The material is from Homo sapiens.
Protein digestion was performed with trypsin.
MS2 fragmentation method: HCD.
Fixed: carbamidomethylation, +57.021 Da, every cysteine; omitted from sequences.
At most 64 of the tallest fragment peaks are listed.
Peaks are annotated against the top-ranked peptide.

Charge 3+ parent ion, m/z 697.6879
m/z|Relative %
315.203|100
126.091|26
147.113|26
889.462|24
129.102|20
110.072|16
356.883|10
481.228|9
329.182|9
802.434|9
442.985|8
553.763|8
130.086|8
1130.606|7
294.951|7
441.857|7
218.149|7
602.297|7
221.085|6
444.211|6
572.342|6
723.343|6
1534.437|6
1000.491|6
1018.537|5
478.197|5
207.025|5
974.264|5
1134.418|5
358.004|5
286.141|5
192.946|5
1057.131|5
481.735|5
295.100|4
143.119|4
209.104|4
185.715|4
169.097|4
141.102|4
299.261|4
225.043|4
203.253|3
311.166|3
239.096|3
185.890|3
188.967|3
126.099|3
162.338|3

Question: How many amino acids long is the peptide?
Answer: Residues: 20.

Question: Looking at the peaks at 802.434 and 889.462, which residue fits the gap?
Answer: A difference of 87.028 is observed; it matches serine (S), residue mass 87.032.

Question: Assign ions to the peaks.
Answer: [(147.113, "y_1 +K"), (218.149, "y_2 +A"), (315.203, "y_3 +P"), (572.342, "y_6 +ASV"), (802.434, "y_8 +TE"), (889.462, "y_9 +S"), (1130.606, "y_11 +LQ"), (329.182, "b_3 +[Acetyl]-TGK"), (444.211, "b_4 +D"), (723.343, "b_7 +AHA"), (481.228, "b_9++ +TH"), (129.102, "y_1-H2O"), (130.086, "y_1-NH3"), (1000.491, "y_10-NH3"), (141.102, "internal PA-CO"), (169.097, "internal PA"), (209.104, "internal AH"), (110.072, "Imm-H")]

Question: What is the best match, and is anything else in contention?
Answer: [Acetyl]-TGKDAHATHLQSTEASVPAK
Posterior probability: 0.99

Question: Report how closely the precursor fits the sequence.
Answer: Against the calculated m/z of 697.6870, the error is +1.3 ppm.

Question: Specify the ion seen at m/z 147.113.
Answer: m/z: 147.113 | Ion: y_1 | Description: the last residue (K), charge 1+

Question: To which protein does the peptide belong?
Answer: Homeobox protein TGIF2LX (TGIF2LX, Q8IUE1), residues 126 to 145 (shared; other genes: 1).

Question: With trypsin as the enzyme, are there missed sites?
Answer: 1 skipped, after K3.